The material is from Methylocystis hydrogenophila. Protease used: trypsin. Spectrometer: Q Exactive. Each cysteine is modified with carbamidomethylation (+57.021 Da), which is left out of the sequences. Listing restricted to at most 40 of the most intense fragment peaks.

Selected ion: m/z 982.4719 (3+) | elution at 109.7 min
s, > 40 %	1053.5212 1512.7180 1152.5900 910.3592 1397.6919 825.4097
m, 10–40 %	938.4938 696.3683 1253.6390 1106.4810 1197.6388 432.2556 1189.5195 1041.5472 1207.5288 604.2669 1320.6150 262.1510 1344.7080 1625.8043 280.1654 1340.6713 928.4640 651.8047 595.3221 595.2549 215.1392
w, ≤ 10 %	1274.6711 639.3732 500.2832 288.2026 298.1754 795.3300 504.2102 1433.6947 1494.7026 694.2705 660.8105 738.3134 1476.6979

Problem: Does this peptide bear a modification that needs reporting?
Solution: Nope.

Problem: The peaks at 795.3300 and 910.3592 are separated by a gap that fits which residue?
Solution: A difference of 115.0292 is observed; it matches aspartate (D), residue mass 115.0269.

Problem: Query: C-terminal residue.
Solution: The residue is arginine (R).

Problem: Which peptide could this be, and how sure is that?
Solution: GDMKDFTDPVTLLDGSTVDLETYGISR (99%)

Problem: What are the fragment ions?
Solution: y2 262.15, y4 432.26, y5 595.32, y6 696.37, y7 825.41, y8 938.49, y9 1053.52, y10 1152.59, y11 1253.64, y12 1340.67, y13 1397.69, y14 1512.72, y15 1625.80, b7 795.33, b8 910.36, b9++ 504.21, b10 1106.48, b11 1207.53, b11++ 604.27, b12 1320.62, b12++ 660.81, b13 1433.69, y14-H2O 1494.70, b11-H2O 1189.52, b12-H2O++ 651.80, int TL 215.14, int PVT-H2O 280.17, int PVT 298.18, int PVTLLD 639.37

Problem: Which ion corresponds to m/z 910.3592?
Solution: m/z 910.3592, ion b8, the first 8 residues (GDMKDFTD), charge 1+.

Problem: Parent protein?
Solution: Methane monooxygenase/ammonia monooxygenase subunit B (EHO51_01985, A0A3G8M1P8, Methylocystis rosea), residues 157 to 183; it is shared, with other genes numbering 1.